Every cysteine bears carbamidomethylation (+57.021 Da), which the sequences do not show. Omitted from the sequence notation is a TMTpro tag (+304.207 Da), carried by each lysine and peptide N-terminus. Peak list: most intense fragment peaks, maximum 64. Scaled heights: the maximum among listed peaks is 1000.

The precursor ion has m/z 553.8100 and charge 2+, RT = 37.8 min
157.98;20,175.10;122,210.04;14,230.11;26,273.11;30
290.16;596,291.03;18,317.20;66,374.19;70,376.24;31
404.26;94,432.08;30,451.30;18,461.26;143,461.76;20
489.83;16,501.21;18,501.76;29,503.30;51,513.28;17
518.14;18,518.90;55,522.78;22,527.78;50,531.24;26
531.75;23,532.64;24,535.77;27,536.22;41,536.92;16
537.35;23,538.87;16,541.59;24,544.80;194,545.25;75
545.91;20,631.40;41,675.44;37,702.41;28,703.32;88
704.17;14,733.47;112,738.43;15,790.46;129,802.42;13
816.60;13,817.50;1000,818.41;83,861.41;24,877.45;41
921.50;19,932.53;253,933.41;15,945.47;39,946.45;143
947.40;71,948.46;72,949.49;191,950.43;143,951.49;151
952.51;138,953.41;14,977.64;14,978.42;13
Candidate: VVQADDR 99%
Elemental formula: C40[13C]7H80N12[15N]2O16
Precursor error: +0.2 ppm
Bonds covered: 6 of 6
Taxon: Streptomyces formicae
Order taken from the database: none
Assigned peaks: 175.10 (y1), 273.11 (y2-NH3), 290.16 (y2), 376.24 (a1), 404.26 (b1), 503.30 (b2), 544.80 (p-H2O^2), 631.40 (b3), 702.41 (b4), 703.32 (y6), 704.17 (y6 M+1), 817.50 (b5), 818.41 (b5 M+1), 932.53 (b6), 933.41 (b6 M+1)

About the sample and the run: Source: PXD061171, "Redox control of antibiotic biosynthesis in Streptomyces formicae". The biological source of the sample is Streptomyces formicae. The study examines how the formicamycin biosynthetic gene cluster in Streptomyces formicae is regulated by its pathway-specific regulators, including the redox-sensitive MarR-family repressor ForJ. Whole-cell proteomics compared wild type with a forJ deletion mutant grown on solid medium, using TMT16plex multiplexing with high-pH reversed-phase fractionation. The enzyme used for digestion was trypsin. Setup: Orbitrap Eclipse, CID. Fragment tolerance: 0.5 m/z.